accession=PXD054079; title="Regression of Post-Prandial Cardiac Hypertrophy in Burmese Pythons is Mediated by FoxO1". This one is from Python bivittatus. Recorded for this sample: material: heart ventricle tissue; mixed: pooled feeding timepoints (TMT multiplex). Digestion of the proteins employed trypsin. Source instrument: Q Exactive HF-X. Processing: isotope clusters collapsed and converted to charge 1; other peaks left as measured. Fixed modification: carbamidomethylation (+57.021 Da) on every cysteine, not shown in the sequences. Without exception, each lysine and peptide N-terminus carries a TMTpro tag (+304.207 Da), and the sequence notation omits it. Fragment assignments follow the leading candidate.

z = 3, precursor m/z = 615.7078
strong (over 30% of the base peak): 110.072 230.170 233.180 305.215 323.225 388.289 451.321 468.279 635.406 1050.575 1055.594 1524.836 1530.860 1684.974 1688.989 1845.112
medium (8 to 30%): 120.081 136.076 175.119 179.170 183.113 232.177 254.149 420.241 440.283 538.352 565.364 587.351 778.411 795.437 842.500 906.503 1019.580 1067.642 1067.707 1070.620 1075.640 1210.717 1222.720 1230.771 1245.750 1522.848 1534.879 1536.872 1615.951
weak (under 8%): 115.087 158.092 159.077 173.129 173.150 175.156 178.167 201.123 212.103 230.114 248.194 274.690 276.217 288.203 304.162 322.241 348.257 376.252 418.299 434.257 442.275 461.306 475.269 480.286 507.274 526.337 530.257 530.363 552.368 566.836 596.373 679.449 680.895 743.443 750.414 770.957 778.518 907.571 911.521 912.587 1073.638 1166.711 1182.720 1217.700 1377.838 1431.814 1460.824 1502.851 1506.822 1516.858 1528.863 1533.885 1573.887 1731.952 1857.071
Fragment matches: imm. F at 120.081; imm. Y at 136.076; whole tag at 305.215; a1 at 440.283; y1 at 451.321; b1 at 468.279; y2 at 538.352; a2 at 587.351; y3 at 635.406; int FYK at 743.443; a3 at 750.414; b3 at 778.411; y4 at 1067.707; a4 at 1182.720; b4 at 1210.717; y5 at 1230.771; y6 at 1377.838; prec at 1845.112
Hits:
#1 YFYKPSK, 0.99
Mods: only the fixed ones
Elemental formula: C71[13C]21H140N12[15N]6O20
Monoisotopic mass: 1844.1018 Da
Intensity explained: 31%
Backbone bonds with an ion: 6 of 6
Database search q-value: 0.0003
Species: Python bivittatus
Observed mass: 1844.102 Da